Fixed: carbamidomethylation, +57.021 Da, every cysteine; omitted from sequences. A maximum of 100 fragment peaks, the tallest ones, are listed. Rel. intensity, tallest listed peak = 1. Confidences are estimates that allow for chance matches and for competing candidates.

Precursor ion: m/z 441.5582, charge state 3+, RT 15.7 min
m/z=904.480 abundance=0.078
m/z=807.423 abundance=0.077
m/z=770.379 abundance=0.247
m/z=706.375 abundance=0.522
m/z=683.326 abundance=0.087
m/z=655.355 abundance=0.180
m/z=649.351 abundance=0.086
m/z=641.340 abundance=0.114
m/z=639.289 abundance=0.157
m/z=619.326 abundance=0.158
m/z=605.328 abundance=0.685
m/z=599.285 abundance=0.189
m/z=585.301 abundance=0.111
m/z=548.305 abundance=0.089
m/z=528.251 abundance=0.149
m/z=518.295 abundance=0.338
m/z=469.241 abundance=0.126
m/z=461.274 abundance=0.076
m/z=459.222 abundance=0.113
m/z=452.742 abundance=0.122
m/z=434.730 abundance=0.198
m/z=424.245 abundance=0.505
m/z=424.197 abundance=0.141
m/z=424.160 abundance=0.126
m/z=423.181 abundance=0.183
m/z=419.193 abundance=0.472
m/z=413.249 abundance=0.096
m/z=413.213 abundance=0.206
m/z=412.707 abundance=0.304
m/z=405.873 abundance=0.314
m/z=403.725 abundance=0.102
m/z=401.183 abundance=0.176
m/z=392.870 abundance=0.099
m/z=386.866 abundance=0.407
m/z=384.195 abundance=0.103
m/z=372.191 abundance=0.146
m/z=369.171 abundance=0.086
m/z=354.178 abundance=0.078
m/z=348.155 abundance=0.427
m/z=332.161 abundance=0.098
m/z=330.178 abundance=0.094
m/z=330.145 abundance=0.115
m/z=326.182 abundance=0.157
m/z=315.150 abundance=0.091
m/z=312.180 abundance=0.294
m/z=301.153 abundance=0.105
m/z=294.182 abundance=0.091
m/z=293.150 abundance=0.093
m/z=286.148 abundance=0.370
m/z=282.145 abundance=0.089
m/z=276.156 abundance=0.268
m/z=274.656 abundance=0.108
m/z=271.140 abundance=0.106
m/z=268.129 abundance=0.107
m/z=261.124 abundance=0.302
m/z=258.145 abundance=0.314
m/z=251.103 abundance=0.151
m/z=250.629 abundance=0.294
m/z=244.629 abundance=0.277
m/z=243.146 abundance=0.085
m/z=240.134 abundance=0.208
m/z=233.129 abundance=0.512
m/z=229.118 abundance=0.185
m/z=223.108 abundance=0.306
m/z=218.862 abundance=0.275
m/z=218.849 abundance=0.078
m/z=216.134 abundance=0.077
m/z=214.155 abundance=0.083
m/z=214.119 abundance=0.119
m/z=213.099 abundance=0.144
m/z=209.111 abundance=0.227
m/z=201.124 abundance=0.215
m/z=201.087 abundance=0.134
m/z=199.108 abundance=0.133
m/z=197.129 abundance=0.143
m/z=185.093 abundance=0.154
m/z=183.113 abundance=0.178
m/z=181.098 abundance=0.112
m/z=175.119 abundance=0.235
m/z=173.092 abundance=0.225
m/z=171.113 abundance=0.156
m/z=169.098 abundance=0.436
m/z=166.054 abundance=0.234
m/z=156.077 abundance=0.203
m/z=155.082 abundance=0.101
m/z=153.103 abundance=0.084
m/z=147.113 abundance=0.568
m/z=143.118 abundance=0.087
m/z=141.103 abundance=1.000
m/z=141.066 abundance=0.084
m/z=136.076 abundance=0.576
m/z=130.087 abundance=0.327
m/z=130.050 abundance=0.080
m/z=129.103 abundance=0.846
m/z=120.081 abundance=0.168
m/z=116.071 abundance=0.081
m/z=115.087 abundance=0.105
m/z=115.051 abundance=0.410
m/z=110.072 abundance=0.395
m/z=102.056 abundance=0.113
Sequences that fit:
1. APYSPTTSK(gg)EK 99%
Elemental formula: C57H91N15O21
Theoretical neutral mass: 1321.6514 Da
Precursor mass error: +1.0 ppm
Explained intensity: 37%
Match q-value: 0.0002
Protein: Deubiquitinating protein VCPIP1 (VCPIP1, Q96JH7)
Location: 765-775
Organism: Homo sapiens
Neutral mass: 1321.653 Da
Order not shown by the fragments: A1-P2
Identified fragments:
102.056 → immonium E
129.103 → y1-H2O
130.087 → y1-NH3
136.076 → immonium Y
141.103 → a2
147.113 → y1
169.098 → b2
258.145 → y2-H2O
276.156 → y2
330.145 → PYS-H2O internal
332.161 → b3
348.155 → PYS internal
401.183 → b4-H2O
419.193 → b4
452.742 → y7^2
459.222 → SK(gg)E internal
518.295 → y3
599.285 → b6-H2O
605.328 → y4
706.375 → y5
807.423 → y6
904.480 → y7

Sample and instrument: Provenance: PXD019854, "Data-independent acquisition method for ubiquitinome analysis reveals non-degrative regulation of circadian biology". The specimen is from Homo sapiens. Conditions of this sample: strain: U2OS; material: cells; treatment: MG132 (proteasome inhibitor); dose: 10 µM; time: 4 h; medium: DMEM with 10% fetal bovine serum; extract: diGly (K-ε-GG) antibody enrichment; fraction: pool P1. Digestion: trypsin. Instrument: Q Exactive; fragmentation: HCD.